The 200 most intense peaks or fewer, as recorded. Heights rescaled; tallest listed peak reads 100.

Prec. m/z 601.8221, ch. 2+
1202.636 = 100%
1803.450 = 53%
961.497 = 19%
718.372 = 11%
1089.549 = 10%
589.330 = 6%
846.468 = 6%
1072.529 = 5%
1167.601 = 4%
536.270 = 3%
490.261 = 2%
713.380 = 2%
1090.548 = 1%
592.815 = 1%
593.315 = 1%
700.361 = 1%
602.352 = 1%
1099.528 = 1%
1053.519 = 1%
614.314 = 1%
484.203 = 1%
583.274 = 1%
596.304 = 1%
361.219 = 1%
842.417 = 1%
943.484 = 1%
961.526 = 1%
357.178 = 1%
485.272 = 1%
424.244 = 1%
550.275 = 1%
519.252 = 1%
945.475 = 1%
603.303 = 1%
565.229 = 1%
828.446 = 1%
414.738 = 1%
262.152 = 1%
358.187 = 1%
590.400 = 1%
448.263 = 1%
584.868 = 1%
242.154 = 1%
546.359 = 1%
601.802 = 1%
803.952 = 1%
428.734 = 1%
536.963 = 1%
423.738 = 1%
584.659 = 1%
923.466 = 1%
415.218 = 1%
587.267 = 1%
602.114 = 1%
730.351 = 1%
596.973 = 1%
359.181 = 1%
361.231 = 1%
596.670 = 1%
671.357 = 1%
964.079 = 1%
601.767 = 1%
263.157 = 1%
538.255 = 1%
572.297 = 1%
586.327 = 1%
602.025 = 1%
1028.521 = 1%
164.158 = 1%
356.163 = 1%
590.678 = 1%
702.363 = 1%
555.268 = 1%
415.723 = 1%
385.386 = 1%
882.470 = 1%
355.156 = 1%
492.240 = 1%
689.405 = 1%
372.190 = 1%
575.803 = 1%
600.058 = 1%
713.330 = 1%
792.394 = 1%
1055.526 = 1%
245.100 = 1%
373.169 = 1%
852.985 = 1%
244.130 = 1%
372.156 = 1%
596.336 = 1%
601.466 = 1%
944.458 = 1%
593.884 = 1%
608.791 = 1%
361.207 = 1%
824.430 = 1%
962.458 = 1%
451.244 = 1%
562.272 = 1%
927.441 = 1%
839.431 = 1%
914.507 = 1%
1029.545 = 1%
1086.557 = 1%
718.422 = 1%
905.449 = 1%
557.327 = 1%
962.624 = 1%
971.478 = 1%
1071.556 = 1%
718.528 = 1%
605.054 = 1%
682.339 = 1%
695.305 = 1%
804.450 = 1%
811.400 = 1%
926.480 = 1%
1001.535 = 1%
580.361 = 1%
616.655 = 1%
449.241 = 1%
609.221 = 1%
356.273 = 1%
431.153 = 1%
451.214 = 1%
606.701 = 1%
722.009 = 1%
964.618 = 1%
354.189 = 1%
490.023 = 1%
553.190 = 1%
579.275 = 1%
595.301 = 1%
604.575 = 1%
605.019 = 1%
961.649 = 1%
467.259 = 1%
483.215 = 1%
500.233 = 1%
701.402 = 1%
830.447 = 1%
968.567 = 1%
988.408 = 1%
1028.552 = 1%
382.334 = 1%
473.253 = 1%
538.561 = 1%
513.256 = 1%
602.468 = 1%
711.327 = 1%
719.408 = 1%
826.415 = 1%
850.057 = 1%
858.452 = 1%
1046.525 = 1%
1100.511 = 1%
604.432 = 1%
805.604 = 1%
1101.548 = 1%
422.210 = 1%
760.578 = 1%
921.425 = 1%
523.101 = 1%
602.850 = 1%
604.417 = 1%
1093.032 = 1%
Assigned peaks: [(262.152, "y2 +SR"), (361.219, "y3 +V"), (490.261, "y4 +E"), (589.330, "y5 +V"), (718.372, "y6 +E"), (846.468, "y7 +K"), (423.738, "y7 2+"), (961.497, "y8 +D"), (1089.549, "y9 +Q"), (357.178, "b3 +IQD"), (485.272, "b4 +K"), (614.314, "b5 +E"), (713.380, "b6 +V"), (842.417, "b7 +E"), (1028.521, "b9 +VS"), (700.361, "y6-H2O"), (943.484, "y8-H2O"), (1072.529, "y9-NH3"), (536.270, "y9-H2O 2+"), (467.259, "b4-H2O"), (596.304, "b5-H2O"), (592.815, "precursor-H2O 2+"), (1202.636, "precursor"), (372.190, "QDK internal"), (373.169, "DKE internal"), (415.218, "VEVS internal"), (593.315, "precursor-H2O 2+ isotope"), (1090.548, "y9 isotope")]
Best candidate: IQDKEVEVSR (99%)
Modifications: none | Molecular formula: C50H87N15O19 | Order taken from the database: none

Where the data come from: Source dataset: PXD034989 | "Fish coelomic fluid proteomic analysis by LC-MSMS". Conditions of this sample: organism: Oncorhynchus mykiss. Digestion enzyme: trypsin. The experiment used timsTOF Pro as its mass spectrometer.